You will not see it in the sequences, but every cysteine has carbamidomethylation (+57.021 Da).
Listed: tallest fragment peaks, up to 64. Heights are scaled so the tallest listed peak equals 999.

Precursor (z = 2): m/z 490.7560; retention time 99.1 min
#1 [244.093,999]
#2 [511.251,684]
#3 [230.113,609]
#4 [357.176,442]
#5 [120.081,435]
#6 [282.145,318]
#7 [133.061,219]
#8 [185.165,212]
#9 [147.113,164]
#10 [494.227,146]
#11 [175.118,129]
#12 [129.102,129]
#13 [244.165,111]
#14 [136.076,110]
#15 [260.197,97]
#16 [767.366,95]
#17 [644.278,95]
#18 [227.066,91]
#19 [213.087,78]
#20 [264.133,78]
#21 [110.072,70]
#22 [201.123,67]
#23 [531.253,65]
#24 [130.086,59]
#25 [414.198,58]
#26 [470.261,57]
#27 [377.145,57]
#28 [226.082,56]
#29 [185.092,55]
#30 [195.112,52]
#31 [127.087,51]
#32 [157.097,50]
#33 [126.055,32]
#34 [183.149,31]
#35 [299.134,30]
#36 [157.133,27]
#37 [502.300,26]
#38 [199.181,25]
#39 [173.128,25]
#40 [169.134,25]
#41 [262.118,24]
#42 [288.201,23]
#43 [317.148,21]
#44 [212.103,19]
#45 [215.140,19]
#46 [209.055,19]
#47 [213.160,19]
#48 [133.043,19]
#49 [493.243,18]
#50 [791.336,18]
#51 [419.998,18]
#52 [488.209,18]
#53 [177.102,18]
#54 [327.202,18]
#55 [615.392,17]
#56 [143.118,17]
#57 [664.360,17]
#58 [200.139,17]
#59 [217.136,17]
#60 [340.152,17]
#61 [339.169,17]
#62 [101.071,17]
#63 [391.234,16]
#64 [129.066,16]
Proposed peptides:
1. DQLLPPSPN [0.99]
Modifications: none
Elemental formula: C43H69N11O15
Matched intensity: 63%
Bonds covered: 7 of 8
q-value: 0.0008
Protein: Collagen alpha-1(VI) chain (COL6A1, P12109)
Position in protein: 712-720
Measured neutral mass: 979.497 Da
Termini: one end was not made by the enzyme
Order taken from the database: D1-Q2
Fragment annotation:
101.071: imm(Q)
133.061: y1
157.097: int. PS-CO
185.092: int. PS
195.112: int. PP
212.103: y2-H2O
213.087: y2-NH3
226.082: b2-H2O
227.066: b2-NH3
230.113: y2
244.093: b2
264.133: int. PPS-H2O
282.145: int. PPS
299.134: y3-H2O
317.148: y3
339.169: b3-H2O
340.152: b3-NH3
357.176: b3
414.198: y4
470.261: b4
493.243: y5-H2O
494.227: y5-NH3
511.251: y5
664.360: b6

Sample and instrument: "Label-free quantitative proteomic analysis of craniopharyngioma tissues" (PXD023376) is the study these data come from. In terms of species, the sample is from Homo sapiens. Experimental condition: material: tumor tissue; clinical group: papillary craniopharyngioma. Digestion was done with trypsin. Spectra were recorded on Q Exactive Plus using HCD fragmentation.